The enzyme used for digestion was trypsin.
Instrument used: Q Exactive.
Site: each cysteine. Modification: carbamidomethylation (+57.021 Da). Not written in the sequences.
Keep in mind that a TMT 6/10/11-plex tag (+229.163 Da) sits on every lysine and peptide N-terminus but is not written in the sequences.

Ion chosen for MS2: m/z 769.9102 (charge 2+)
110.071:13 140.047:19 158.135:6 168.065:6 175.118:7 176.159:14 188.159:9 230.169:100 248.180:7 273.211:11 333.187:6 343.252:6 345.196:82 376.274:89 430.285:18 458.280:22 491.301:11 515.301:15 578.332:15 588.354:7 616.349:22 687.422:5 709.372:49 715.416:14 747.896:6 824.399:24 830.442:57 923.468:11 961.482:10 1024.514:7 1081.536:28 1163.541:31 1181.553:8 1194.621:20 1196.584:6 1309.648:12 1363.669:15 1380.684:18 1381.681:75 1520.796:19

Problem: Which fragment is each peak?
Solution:
y1	376.274
y2	491.301
y3	578.332
y4	709.372
y5	824.399
y6	923.468
y7	1024.514
y8	1081.536
y9	1194.621
b1	345.196
b2	458.280
b3	515.301
b4	616.349
b5	715.416
b6	830.442
b7	961.482
b9	1163.541
a2	430.285
a4	588.354
a5	687.422
intact tag	230.169

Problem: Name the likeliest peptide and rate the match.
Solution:
  DIGTVDMSDK: 0.99